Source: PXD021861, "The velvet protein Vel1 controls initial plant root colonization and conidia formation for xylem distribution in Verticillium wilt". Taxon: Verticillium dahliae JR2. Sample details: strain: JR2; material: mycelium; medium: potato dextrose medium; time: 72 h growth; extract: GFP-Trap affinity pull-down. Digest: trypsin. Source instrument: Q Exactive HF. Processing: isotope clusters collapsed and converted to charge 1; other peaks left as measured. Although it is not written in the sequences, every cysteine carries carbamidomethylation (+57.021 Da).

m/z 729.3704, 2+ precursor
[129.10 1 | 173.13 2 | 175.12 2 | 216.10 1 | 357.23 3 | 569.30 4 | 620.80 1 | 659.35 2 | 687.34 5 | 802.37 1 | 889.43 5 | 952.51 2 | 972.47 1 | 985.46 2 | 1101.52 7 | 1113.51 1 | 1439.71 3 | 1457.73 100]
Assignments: a2 at 173.13 | y1 at 175.12 | b3 at 357.23 | b5 at 569.30 | y11-NH3²⁺ at 620.80 | y6 at 659.35 | y8 at 889.43 | b9 at 985.46 | y10 at 1101.52 | b10 at 1113.51 | precursor at 1457.73
Best match: SIRPDTEGEQLGR, almost certain, 99%
Modified residues: none | Chemical formula: C59H100N20O23 | Explained intensity: 90% | Backbone bonds with an ion: 6 of 12 | Peptide ends: one end was not made by the enzyme